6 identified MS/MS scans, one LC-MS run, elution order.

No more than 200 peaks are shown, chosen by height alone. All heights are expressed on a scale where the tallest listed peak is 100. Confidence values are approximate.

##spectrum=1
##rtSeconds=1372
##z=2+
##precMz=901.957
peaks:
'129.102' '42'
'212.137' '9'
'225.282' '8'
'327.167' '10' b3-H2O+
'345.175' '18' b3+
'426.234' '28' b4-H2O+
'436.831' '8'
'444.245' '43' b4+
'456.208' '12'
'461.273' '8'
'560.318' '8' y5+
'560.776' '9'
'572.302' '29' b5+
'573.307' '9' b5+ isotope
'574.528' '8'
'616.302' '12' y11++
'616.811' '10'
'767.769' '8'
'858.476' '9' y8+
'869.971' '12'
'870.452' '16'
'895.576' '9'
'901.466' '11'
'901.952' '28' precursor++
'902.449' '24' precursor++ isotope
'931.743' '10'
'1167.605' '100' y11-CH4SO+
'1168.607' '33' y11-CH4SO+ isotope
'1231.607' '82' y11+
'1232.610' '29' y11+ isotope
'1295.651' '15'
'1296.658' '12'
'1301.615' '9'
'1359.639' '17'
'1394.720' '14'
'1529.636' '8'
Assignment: TDKVQPM[Oxidation]EANIASVQR (highly likely)
Elemental formula: C74H127N23O27S

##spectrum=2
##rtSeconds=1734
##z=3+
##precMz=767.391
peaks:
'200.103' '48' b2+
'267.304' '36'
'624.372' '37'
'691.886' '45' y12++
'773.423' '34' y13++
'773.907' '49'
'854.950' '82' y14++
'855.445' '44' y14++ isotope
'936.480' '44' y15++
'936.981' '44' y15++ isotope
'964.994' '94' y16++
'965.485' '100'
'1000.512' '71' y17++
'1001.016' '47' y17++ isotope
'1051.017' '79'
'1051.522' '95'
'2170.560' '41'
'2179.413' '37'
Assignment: AQTAGYYYGNPALRPNKPYR (highly likely)
Elemental formula: C105H154N30O29

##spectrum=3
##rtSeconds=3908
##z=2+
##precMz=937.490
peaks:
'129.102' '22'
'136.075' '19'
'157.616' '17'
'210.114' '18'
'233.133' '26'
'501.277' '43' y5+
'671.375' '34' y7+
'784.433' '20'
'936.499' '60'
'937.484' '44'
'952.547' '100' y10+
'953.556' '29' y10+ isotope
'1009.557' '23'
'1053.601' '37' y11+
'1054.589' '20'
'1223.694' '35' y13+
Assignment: SVDTTM[Oxidation]GLTPLAGLPGATR (highly likely)
Elemental formula: C79H136N22O28S

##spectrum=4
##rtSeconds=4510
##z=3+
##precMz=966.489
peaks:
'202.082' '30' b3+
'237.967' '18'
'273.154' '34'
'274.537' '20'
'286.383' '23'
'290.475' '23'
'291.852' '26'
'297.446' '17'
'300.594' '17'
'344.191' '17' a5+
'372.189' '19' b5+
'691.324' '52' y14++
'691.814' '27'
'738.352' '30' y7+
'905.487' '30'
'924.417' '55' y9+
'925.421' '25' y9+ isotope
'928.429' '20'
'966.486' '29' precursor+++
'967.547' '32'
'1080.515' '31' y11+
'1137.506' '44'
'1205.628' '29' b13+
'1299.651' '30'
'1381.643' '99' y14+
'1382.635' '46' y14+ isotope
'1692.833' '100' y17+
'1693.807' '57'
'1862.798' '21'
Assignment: SGGVAVNDAALHIPTLPFGGVGESGQGAYR (highly likely)
Elemental formula: C127H197N37O41

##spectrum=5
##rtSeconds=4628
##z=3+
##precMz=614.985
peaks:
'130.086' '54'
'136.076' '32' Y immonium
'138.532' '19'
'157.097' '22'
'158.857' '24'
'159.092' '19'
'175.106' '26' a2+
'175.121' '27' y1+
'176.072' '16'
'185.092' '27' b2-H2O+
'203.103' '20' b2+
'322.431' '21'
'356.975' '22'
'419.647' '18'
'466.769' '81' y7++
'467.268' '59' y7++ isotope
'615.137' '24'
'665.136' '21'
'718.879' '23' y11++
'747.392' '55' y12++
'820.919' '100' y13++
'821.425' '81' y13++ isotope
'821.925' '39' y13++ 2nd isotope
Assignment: TTFGFELDLRPYVER (highly likely)
Elemental formula: C85H127N21O25

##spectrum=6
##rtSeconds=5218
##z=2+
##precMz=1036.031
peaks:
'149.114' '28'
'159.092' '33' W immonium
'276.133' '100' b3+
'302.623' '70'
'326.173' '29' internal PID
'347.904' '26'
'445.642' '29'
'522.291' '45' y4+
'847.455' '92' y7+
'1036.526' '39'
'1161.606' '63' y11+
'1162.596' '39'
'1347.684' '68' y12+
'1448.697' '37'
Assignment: GAFVFTTWSGGLPIDDFIK (highly likely)
Elemental formula: C100H143N21O27

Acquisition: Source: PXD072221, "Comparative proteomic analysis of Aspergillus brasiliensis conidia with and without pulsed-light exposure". Sample origin: Aspergillus brasiliensis CBS 101740. Sample details: strain: CBS 101740; material: conidia; treatment: pulsed light; dose: 1.24 J/cm2. Proteolysis was carried out with trypsin. Mass spectrometer used: Q Exactive HF.